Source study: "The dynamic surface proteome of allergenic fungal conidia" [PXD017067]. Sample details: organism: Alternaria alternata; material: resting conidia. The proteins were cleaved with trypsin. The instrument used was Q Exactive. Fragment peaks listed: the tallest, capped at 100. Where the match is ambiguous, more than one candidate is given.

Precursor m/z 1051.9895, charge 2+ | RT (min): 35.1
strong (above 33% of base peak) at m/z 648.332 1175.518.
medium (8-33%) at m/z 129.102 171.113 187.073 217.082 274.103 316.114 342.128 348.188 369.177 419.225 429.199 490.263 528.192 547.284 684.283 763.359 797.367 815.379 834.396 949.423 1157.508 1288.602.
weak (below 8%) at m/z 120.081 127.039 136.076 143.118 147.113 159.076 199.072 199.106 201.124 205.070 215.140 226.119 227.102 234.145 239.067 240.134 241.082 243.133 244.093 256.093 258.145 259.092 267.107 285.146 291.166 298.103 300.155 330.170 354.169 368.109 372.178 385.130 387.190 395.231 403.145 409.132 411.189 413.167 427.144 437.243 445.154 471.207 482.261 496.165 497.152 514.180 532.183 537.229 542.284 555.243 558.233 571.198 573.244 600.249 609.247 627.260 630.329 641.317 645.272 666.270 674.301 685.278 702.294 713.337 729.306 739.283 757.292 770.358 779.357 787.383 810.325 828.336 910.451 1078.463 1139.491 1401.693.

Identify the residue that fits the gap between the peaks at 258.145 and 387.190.
Spacing 129.045 -> glutamate (E), residue mass 129.043.

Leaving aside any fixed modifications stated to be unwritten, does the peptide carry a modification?
No, none to report.

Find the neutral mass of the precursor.
Mass (neutral) 2101.964 Da, computed as (m/z − 1.00728) × 2.

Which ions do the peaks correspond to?
147.113 (y1 +K), 234.145 (y2 +S), 291.166 (y3 +G), 348.188 (y4 +G), 419.225 (y5 +A), 490.263 (y6 +A), 547.284 (y7 +G), 648.332 (y8 +T), 763.359 (y9 +D), 834.396 (y10 +A), 949.423 (y11 +D), 1078.463 (y12 +E), 1175.518 (y13 +P), 1288.602 (y14 +L), 1401.693 (y15 +L), 171.113 (b2 +GL), 258.145 (b3 +S), 387.190 (b4 +E), 702.294 (b7 +GEE), 815.379 (b8 +L), 129.102 (y1-H2O), 1157.508 (y13-H2O), 240.134 (b3-H2O), 369.177 (b4-H2O), 555.243 (b6-H2O), 684.283 (b7-H2O), 797.367 (b8-H2O), 910.451 (b9-H2O), 143.118 (a2), 674.301 (a7), 787.383 (a8), 159.076 (internal TG), 187.073 (internal EG), 199.072 (internal SE-H2O), 199.106 (internal PE-CO), 201.124 (internal LS), 215.140 (internal EL-CO), 217.082 (internal SE), 227.102 (internal PE), 241.082 (internal EE-H2O), 243.133 (internal EL), 256.093 (internal SEG-H2O), 259.092 (internal EE), 274.103 (internal SEG), 298.103 (internal EGE-H2O), 316.114 (internal EGE), 342.128 (internal PED), 354.169 (internal EEL-H2O), 372.178 (internal EEL), 403.145 (internal SEGE), 413.167 (internal PEDA), 429.199 (internal GEEL), 445.154 (internal EGEE), 528.192 (internal PEDAD)

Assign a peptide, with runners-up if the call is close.
- GLSEGEELLPEDADTGAAGGSK (confidence 0.99)